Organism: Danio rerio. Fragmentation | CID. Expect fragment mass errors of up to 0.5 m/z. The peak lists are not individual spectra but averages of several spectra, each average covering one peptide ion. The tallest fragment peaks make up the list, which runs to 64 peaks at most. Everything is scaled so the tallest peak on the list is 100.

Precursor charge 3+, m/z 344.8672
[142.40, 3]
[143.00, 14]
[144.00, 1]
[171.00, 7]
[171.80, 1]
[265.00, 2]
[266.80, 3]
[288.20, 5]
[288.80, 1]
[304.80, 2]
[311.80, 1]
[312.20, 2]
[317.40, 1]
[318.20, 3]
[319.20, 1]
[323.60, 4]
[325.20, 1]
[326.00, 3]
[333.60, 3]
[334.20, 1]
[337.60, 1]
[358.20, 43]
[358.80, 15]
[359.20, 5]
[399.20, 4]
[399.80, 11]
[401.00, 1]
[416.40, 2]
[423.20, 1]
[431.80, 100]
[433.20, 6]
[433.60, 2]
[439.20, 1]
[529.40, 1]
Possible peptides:
- GLM(ox)GEIIKR | 0.95
Modifications: oxidation on M3; Share of listed intensity explained: 69%; Bonds covered: 3 of 8
Peak labels: 431.80 -> y(7)^2, 358.20 -> y(6)^2, 143.00 -> a(2), 171.00 -> b(2), 399.20 -> y(3)-NH3, 318.20 -> b(3), 326.00 -> y(8)^3